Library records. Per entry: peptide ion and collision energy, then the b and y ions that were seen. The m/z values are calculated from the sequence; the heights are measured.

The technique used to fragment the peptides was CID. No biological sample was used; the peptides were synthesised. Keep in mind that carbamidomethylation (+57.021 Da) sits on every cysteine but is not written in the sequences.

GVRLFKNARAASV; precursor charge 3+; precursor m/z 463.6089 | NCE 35
157.097 1 b2
157.103 1 b3++
205.118 10 y2
252.150 1 y5++
276.155 2 y3
287.179 2 b5++
313.198 6 b3
344.690 4 y7++
347.193 2 y4
351.227 10 b6++
408.248 23 b7++
408.738 23 y8++
426.282 8 b4
443.767 7 b8++
482.272 6 y9++
503.294 9 y5
521.817 8 b9++
538.814 2 y10++
557.336 6 b10++
573.351 47 b5
574.331 44 y6
592.854 41 b11++
616.865 5 y11++
636.370 100 b12++
666.399 1 y12++
688.374 52 y7
701.446 25 b6
815.489 1 b7
816.469 2 y8

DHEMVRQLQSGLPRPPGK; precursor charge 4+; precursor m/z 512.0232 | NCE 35
147.113 1 y1
185.452 4 y5+++
204.134 1 y2
217.803 1 y6+++
253.093 30 b2
255.497 1 y7+++
257.092 1 b4++
274.505 2 y8+++
299.473 5 b7+++
301.187 2 y3
303.515 2 y9+++
326.200 35 y6++
337.168 1 b8+++
346.201 1 y10+++
379.854 9 b9+++
382.136 15 b3
383.896 3 y11+++
384.677 5 b6++
398.240 16 y4
411.253 5 y8++
427.872 7 b11+++
448.706 11 b7++
465.566 28 b12+++
497.917 57 b13+++
505.248 83 b8++
513.176 1 b4
518.799 1 y10++
549.951 13 b14+++
554.341 6 y5
555.319 48 y15+++
569.277 27 b9++
575.341 8 y11++
582.302 14 b15+++
598.333 100 y16+++
612.245 15 b5
612.793 15 b10++
614.653 17 b16+++
633.660 82 b17+++
639.370 26 y12++
641.304 59 b11++
651.394 96 y6
697.846 7 b12++
717.420 7 y13++
764.478 3 y7
821.499 4 y8
824.423 10 b14++
832.475 2 y15++
872.949 1 b15++
896.404 1 b7
908.531 5 y9
921.476 1 b16++
1009.488 2 b8
1036.590 1 y10
1149.674 1 y11

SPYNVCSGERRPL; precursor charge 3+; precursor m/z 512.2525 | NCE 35
185.092 4 b2
193.132 1 y3++
229.155 1 y2
271.182 1 y4++
335.703 1 y5++
348.155 3 b3
364.214 2 y6++
385.256 1 y3
407.730 3 y7++
462.198 4 b4
487.745 20 y8++
537.280 27 y9++
541.357 1 y4
561.267 2 b5
575.751 1 b10++
594.301 63 y10++
653.802 2 b11++
670.399 1 y5
675.833 100 y11++
721.297 1 b6
724.359 6 y12++
727.421 1 y6
808.329 1 b7
814.453 1 y7
865.351 1 b8
974.484 1 y8
994.393 1 b9

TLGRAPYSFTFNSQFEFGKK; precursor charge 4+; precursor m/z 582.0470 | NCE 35
203.452 1 y5+++
215.139 35 b2
240.152 2 y4++
250.153 1 b5++
252.474 1 y6+++
272.160 1 b3
275.208 1 y2
295.161 1 y7+++
298.679 3 b6++
324.171 2 y8+++
332.229 3 y3
362.186 1 y9+++
378.208 5 y6++
380.211 11 b7++
411.208 3 y10+++
423.727 16 b8++
428.262 3 b4
442.237 3 y7++
479.298 10 y4
485.753 8 y8++
493.914 24 y12+++
497.261 24 b9++
499.299 10 b5
522.924 10 y13+++
542.775 8 y9++
547.785 13 b10++
577.279 1 y14+++
596.352 1 b6
608.340 5 y5
616.309 42 y10++
621.319 7 b11++
633.309 4 y16+++
666.833 100 y11++
678.341 5 b12++
685.343 7 y17+++
704.350 26 y18+++
740.367 66 y12++
742.044 53 y19+++
755.409 11 y6
759.415 20 b7
783.883 87 y13++
785.886 8 b14++
846.447 10 b8
859.420 1 b15++
865.415 15 y14++
883.467 3 y7
913.941 2 y15++
949.460 5 y16++
970.499 4 y8
993.515 4 b9
997.476 1 b17++
1025.987 1 b18++
1027.510 2 y17++
1084.542 2 y9
1090.034 1 b19++
1094.563 1 b10
1112.563 1 y19++
1231.611 1 y10
1241.631 1 b11
1332.658 1 y11

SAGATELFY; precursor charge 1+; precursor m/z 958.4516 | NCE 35
287.135 1 b4
329.150 2 y2
388.183 1 b5
442.234 1 y3
517.225 14 b6
571.276 3 y4
630.309 42 b7
672.324 5 y5
743.361 1 y6
777.378 100 b8
800.383 6 y7
871.420 1 y8

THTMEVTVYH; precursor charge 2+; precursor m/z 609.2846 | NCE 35
239.114 18 b2
300.626 1 b5++
319.140 7 y2
340.162 4 b3
350.160 1 b6++
374.187 1 y6++
400.684 1 b7++
418.208 2 y3
439.707 1 y7++
450.218 1 b8++
471.202 1 b4
490.231 1 y8++
519.256 4 y4
531.750 1 b9++
558.761 6 y9++
600.245 100 b5
618.325 3 y5
699.313 3 b6
747.367 4 y6
800.361 2 b7
878.408 11 y7
899.429 4 b8
979.455 29 y8
1062.492 8 b9
1116.514 1 y9

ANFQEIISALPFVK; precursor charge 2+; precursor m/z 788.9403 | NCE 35
246.181 3 y2
333.156 1 b3
381.231 1 y7++
393.250 3 y3
461.214 2 b4
490.302 100 y4
494.315 1 y9++
590.257 6 b5
603.386 33 y5
622.866 2 y11++
674.424 22 y6
696.400 5 y12++
703.341 14 b6
753.422 1 y13++
761.456 48 y7
816.425 10 b7
874.540 30 y8
903.457 9 b8
974.494 18 b9
987.624 14 y9
1087.578 67 b10
1116.666 9 y10
1184.631 1 b11
1244.725 4 y11
1331.699 2 b12
1391.793 1 y12
1430.768 9 b13

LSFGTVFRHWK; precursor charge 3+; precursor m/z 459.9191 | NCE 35
147.113 1 y1
201.123 8 b2
333.192 1 y2
348.192 1 b3
387.214 1 y5++
405.213 1 b4
436.748 1 y6++
454.753 1 b8++
470.251 1 y3
487.272 1 y7++
506.261 1 b5
515.783 9 y8++
523.283 1 b9++
589.317 100 y9++
605.329 1 b6
616.322 1 b10++
626.352 1 y4
632.833 23 y10++
752.398 1 b7
773.421 1 y5
872.489 1 y6
908.499 1 b8
1030.558 1 y8
1045.558 1 b9

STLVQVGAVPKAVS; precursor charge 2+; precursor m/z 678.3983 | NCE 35
205.118 1 y2
276.155 1 y3
302.171 2 b3
336.208 1 y7++
401.239 6 b4
404.250 2 y4
414.253 1 y9++
478.282 1 y10++
501.303 100 y5
527.816 2 y11++
529.298 5 b5
540.824 2 b11++
576.343 38 b12++
584.358 3 y12++
600.372 16 y6
625.877 79 b13++
628.366 20 b6
634.882 4 y13++
671.409 4 y7
685.388 1 b7
728.430 34 y8
756.425 13 b8
827.499 11 y9
855.493 74 b9
952.546 2 b10
955.557 9 y10
1054.625 2 y11
1080.641 1 b11
1151.678 13 b12
1167.710 1 y12
1250.747 1 b13
1268.757 1 y13

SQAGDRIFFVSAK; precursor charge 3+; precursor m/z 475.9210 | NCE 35
147.113 1 y1
153.095 1 y3++
202.629 1 y4++
216.098 10 b2
218.150 1 y2
276.163 1 y5++
287.135 2 b3
305.182 1 y3
308.146 1 b6++
344.156 1 b4
349.697 1 y6++
364.688 1 b7++
404.250 1 y4
406.239 1 y7++
438.222 1 b8++
459.183 1 b5
484.290 1 y8++
511.756 1 b9++
541.803 1 y9++
551.319 2 y5
561.291 1 b10++
570.314 10 y10++
605.833 100 y11++
615.284 1 b6
640.325 1 b12++
669.862 1 y12++
698.387 2 y6
728.369 1 b7
811.471 1 y7
875.437 1 b8
967.572 1 y8
1022.505 1 b9
1082.599 1 y9

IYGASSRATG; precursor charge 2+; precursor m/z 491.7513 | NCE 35
177.087 2 y2
248.124 1 y3
277.155 25 b2
289.648 1 y6++
325.167 1 y7++
334.176 7 b3
353.678 1 y8++
368.193 1 b7++
403.711 4 b8++
404.225 2 y4
405.213 10 b4
435.209 7 y9++
454.235 17 b9++
578.289 23 y6
579.277 5 b6
649.326 5 y7
706.348 100 y8
735.378 2 b7
806.416 7 b8
869.411 7 y9
907.463 1 b9

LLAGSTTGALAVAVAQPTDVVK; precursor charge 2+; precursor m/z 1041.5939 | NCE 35
345.250 2 y3
355.234 2 b4
442.266 1 b5
460.277 3 y4
543.314 1 b6
561.324 3 y5
563.827 1 y11++
599.346 1 y12++
644.361 2 b7
655.888 1 y13++
658.377 78 y6
691.406 1 y14++
701.383 2 b8
719.917 2 y15++
770.441 10 y16++
772.420 6 b9
786.436 51 y7
820.965 1 y17++
857.473 100 y8
864.481 3 y18++
885.504 15 b10
928.510 4 y20++
956.541 89 y9
1027.578 97 y10
1055.609 14 b12
1126.647 98 y11
1197.684 62 y12
1225.715 37 b14
1296.752 59 b15
1310.768 29 y13
1381.805 7 y14
1424.811 42 b16
1438.826 19 y15
1521.864 1 b17
1539.874 13 y16
1622.911 2 b18
1640.922 5 y17
1727.954 1 y18
1737.938 2 b19
1784.975 1 y19
1837.007 5 b20
1856.012 1 y20
1936.075 4 b21

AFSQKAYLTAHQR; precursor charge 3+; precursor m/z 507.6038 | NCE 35
152.092 1 y2++
175.119 4 y1
219.113 11 b2
220.622 5 y3++
256.140 4 y4++
303.178 9 y2
306.664 11 y5++
317.171 1 b6++
363.206 4 y6++
398.703 2 b7++
434.203 3 b4
440.236 25 y3
444.738 3 y7++
455.245 1 b8++
480.257 7 y8++
511.274 2 y4
541.287 1 b10++
562.298 2 b5
608.333 7 y10++
609.817 6 b11++
612.321 24 y5
633.336 4 b6
651.849 100 y11++
673.846 8 b12++
725.383 11 y12++
725.405 11 y6
796.399 7 b7
888.469 2 y7
909.483 4 b8
959.506 2 y8
1010.531 2 b9
1081.568 2 b10
1087.601 1 y9

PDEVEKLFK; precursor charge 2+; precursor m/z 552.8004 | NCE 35
213.087 50 b2
268.184 1 y4++
294.181 27 y2
332.705 1 y5++
342.130 47 b3
349.671 1 b6++
382.239 1 y6++
406.213 2 b7++
407.265 24 y3
441.198 28 b4
446.761 39 y7++
479.748 6 b8++
504.274 46 y8++
535.360 51 y4
570.241 21 b5
664.403 70 y5
698.336 18 b6
763.471 62 y6
811.420 31 b7
892.514 100 y7
958.488 52 b8
1007.541 54 y8